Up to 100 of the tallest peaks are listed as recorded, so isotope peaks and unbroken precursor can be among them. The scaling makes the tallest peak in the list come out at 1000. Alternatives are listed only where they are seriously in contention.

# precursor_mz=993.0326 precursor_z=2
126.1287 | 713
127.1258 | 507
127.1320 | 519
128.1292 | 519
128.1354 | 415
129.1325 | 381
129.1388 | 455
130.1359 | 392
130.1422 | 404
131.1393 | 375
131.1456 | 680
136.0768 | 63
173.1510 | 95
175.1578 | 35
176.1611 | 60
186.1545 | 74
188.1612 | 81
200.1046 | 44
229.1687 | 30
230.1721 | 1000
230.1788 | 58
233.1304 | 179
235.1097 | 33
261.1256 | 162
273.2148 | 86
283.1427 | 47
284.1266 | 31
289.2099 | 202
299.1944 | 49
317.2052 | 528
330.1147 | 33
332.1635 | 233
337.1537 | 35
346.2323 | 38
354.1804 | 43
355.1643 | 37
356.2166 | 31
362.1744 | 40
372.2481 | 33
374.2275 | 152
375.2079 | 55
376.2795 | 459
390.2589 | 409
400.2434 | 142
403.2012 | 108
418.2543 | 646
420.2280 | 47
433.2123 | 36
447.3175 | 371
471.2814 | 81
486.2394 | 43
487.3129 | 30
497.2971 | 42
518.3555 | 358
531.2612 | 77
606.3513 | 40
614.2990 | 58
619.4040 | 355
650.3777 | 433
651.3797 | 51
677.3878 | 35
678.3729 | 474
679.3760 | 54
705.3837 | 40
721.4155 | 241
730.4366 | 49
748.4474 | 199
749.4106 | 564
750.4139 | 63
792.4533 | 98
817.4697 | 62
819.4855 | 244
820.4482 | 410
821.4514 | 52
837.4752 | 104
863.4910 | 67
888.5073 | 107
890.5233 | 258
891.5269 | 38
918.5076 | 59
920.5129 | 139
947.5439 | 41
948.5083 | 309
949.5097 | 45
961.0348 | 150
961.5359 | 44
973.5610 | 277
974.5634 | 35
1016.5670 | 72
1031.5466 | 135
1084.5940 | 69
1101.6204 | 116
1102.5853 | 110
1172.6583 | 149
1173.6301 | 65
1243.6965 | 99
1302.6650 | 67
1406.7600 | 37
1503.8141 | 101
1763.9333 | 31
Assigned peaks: 126.1287 [reporter] | 127.1258 [reporter] | 127.1320 [reporter] | 128.1292 [reporter] | 128.1354 [reporter] | 129.1325 [reporter] | 129.1388 [reporter] | 130.1359 [reporter] | 130.1422 [reporter] | 131.1393 [reporter] | 131.1456 [reporter] | 136.0768 [immonium Y] | 200.1046 [AQ internal] | 230.1721 [intact tag] | 233.1304 [PY-28 internal] | 235.1097 [YA internal] | 261.1256 [PY internal] | 289.2099 [a1] | 317.2052 [b1] | 332.1635 [PYA internal] | 362.1744 [TPY internal] | 376.2795 [y1] | 390.2589 [a2] | 400.2434 [b2-18] | 403.2012 [PYAA internal] | 418.2543 [b2] | 433.2123 [TPYA internal] | 447.3175 [y2] | 487.3129 [a3] | 497.2971 [b3-18] | 518.3555 [y3] | 531.2612 [PYAAQ internal] | 619.4040 [y4] | 650.3777 [a4] | 651.3797 [a4 13C] | 678.3729 [b4] | 679.3760 [b4 13C] | 721.4155 [a5] | 730.4366 [y5-18] | 748.4474 [y5] | 749.4106 [b5] | 750.4139 [b5 13C] | 792.4533 [a6] | 819.4855 [y6] | 820.4482 [b6] | 821.4514 [b6 13C] | 890.5233 [y7] | 891.5269 [y7 13C] | 920.5129 [a7] | 948.5083 [b7] | 949.5097 [b7 13C] | 961.0348 [parent-64(2+)] | 961.5359 [parent-64(2+) 13C] | 973.5610 [y8-64] | 974.5634 [y8-64 13C] | 1031.5466 [b8-64] | 1101.6204 [y9-64] | 1102.5853 [b9-64] | 1172.6583 [y10-64] | 1243.6965 [y11-64] | 1302.6650 [b11-64] | 1406.7600 [y12-64] | 1503.8141 [y13-64]
Best candidate: [+229.1629]-STPYAAQM[+15.9949]AAETAAK[+229.1629] [firm]
Calculated monoisotopic mass: 1984.0341 Da
Precursor mass error: +8.3 ppm
Share of listed intensity explained: 88%
Bonds covered: 13 of 14
Taxon: Desulfitobacterium hafniense
Measured neutral mass: 1984.051 Da
Residues the ladder does not order: P3-Y4

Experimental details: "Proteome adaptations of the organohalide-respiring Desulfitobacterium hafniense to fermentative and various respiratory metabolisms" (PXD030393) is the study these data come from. The analysed material came from Desulfitobacterium hafniense DCB-2. The sample: strain: DCB-2; material: cells; extract: OFF-Gel peptide fraction; fraction: 07. Protein digestion was performed with trypsin. How were the spectra acquired? On Orbitrap Fusion Lumos, using HCD.